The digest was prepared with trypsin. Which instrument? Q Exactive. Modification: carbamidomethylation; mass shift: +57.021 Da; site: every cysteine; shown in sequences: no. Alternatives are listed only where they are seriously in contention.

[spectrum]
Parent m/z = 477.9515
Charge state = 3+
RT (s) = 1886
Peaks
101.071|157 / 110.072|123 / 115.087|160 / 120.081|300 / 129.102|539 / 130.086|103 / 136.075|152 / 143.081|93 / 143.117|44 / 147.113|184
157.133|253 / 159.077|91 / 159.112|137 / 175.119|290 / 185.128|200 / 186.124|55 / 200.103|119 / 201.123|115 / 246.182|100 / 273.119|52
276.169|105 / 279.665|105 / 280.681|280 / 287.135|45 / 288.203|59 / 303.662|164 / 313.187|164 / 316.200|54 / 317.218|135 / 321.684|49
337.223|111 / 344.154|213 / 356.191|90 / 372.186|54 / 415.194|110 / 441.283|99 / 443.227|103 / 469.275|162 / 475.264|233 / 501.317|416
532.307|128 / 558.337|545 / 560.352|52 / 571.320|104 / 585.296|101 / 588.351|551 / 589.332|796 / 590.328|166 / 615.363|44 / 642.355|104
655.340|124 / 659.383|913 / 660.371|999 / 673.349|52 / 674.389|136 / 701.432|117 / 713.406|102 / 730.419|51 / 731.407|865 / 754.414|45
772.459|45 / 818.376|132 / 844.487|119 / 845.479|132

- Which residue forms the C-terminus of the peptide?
  It is lysine (K).

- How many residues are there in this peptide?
  Peptide length = 14 residues.

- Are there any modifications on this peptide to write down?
  No, none to report.

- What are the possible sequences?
  FKQAIIAAGSQAVK, secure, 99%

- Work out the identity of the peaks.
  101.071 [imm. Q], 115.087 [int(AA-CO)], 120.081 [imm. F], 129.102 [y1-H2O], 130.086 [y1-NH3], 143.081 [int(AA)], 147.113 [y1], 157.133 [int(AI-CO)], 159.112 [y3++], 185.128 [int(AI)], 200.103 [int(QA)], 246.182 [y2], 273.119 [int(GSQ)], 276.169 [b2], 287.135 [int(SQA)], 313.187 [int(QAI)], 317.218 [y3], 321.684 [y7-H2O++], 344.154 [int(AGSQ)], 441.283 [int(KQAI)], 475.264 [b4], 532.307 [y5], 560.352 [a5], 571.320 [b5-NH3], 588.351 [b5], 589.332 [y6], 642.355 [y7-H2O], 660.371 [y7], 701.432 [b6], 731.407 [y8], 772.459 [b7], 844.487 [y9]